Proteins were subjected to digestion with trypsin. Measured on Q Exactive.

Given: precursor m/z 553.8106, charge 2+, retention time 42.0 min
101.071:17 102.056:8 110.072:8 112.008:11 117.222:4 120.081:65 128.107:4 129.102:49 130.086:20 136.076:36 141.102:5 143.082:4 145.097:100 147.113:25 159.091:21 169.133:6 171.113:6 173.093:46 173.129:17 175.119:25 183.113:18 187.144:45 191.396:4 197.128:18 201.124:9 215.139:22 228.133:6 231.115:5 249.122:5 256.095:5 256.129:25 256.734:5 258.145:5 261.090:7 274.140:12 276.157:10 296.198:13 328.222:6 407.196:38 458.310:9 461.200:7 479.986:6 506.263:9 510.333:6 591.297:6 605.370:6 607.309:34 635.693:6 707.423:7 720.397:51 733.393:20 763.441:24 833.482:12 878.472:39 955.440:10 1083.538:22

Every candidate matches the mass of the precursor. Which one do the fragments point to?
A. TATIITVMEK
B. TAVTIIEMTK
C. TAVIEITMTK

A fits best. Matching b and y ions: 9 for A, 2 for B and 2 for C.

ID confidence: very high, 99%
Peaks accounted for: 102.056 (Imm-E); 129.102 (y1-H2O); 130.086 (y1-NH3); 145.097 (a2); 147.113 (y1); 173.093 (b2); 256.129 (b3-H2O); 258.145 (y2-H2O); 274.140 (b3); 276.157 (y2); 328.222 (int TII); 407.196 (y3); 506.263 (y4); 607.309 (y5); 720.397 (y6); 833.482 (y7)